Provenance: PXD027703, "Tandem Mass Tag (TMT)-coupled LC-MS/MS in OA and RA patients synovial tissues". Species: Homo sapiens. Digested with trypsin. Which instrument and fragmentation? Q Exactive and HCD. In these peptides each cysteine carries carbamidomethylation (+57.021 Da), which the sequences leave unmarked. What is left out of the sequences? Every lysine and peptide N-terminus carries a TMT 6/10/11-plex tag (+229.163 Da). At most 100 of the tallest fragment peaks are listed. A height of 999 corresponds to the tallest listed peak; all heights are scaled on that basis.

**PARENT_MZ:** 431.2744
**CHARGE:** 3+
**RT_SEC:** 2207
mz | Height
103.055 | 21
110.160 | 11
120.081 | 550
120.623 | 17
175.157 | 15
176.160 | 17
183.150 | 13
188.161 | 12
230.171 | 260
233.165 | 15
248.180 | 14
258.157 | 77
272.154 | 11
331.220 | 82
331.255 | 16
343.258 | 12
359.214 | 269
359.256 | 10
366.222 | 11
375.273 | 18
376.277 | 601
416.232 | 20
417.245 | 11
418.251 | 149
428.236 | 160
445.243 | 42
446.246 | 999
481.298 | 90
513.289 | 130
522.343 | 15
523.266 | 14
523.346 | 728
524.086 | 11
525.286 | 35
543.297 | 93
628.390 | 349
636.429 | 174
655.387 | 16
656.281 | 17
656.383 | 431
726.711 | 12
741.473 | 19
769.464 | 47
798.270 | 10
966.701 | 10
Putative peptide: ESPLLFK, very strong, 99%
Chemical formula: C56[13C]8H104N10[15N]2O15; Calculated mass: 1290.7953 Da; Cleavages seen: 6 of 6; Precursor neutral mass: 1290.801 Da; Order not shown by the fragments: none
Labelled peaks:
376.277 → y1
523.346 → y2
636.429 → y3
359.214 → b1
446.246 → b2
543.297 → b3
656.383 → b4
769.464 → b5
428.236 → b2-H2O
525.286 → b3-H2O
331.220 → a1
418.251 → a2
628.390 → a4
741.473 → a5
120.081 → imm(F)
230.171 → whole tag